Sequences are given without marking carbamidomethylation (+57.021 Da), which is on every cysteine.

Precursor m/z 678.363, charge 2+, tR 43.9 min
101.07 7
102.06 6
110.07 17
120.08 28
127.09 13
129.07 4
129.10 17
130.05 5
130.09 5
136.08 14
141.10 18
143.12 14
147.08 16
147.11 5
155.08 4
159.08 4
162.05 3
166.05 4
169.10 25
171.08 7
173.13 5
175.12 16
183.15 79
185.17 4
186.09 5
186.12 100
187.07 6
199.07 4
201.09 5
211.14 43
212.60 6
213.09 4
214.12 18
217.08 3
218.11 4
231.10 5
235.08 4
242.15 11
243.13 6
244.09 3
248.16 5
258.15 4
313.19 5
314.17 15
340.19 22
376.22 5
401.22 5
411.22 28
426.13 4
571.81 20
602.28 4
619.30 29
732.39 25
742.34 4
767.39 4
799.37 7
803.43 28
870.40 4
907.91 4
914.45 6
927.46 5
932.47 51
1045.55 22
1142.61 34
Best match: NVPLEAINEQTK - high
PTMs: none; Chemical formula: C58H98N16O21; Theoretical neutral mass: 1354.7092 Da; Explained intensity: 66%; Organism: Homo sapiens; Specificity: one end was not made by the enzyme
Peak assignments: {"147.11": "y1+", "248.16": "y2+", "376.22": "y3+", "619.30": "y5+", "732.39": "y6+", "803.43": "y7+", "932.47": "y8+", "1045.55": "y9+", "1142.61": "y10+", "571.81": "y10++", "214.12": "b2+", "129.10": "y1-H2O+", "130.09": "y1-NH3+", "602.28": "y5-NH3+", "914.45": "y8-H2O+", "186.12": "a2+", "183.15": "internal PL-CO", "201.09": "internal EA", "211.14": "internal PL", "243.13": "internal LE", "244.09": "internal NE", "314.17": "internal LEA", "340.19": "internal PLE", "411.22": "internal PLEA", "101.07": "imm(Q)", "102.06": "imm(E)"}

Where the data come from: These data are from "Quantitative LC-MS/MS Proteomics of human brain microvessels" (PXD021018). The sample was sourced from Homo sapiens. Sample details: material: brain microvessels; extract: tryptic peptides (FASP). Protease: trypsin. Fragmentation by HCD; spectra measured on Q Exactive HF.